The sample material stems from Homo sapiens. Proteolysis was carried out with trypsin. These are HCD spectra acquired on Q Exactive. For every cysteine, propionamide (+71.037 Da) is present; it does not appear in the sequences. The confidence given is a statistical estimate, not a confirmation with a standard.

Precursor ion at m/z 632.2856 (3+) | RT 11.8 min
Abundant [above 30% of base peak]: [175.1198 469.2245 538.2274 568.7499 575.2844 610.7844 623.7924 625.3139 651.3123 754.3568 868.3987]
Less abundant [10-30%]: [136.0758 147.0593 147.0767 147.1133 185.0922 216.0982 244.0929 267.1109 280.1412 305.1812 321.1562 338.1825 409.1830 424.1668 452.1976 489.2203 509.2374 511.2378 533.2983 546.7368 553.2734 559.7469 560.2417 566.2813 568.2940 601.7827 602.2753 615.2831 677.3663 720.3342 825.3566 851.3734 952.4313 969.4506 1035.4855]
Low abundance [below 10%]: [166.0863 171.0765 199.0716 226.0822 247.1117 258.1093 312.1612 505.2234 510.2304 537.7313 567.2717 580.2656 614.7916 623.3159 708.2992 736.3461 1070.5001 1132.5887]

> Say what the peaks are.
136.08 [immonium Y], 175.12 [y1], 216.10 [int(TN)], 226.08 [int(NE-18)], 244.09 [int(NE)], 267.11 [int(HE)], 280.14 [b3], 321.16 [y2-17], 338.18 [y2], 409.18 [b4], 452.20 [y3-17], 469.22 [y3], 505.22 [b9-18(2+)], 509.24 [int(HEEI)], 510.23 [a5], 538.23 [b5], 568.29 [y4], 623.32 [a6], 625.31 [y5], 651.31 [b6], 736.35 [y6-18], 754.36 [y6], 825.36 [b7], 851.37 [y7-17], 868.40 [y7], 952.43 [y8-17], 969.45 [y8], 1070.50 [y9]

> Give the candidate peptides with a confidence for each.
1. AAHEEICTTNEGVMYR: near certain

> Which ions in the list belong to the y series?
y1, y2, y3, y4, y5, y6, y7, y8 and y9.

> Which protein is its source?
Fibronectin (FN1, P02751), residues 464 to 479.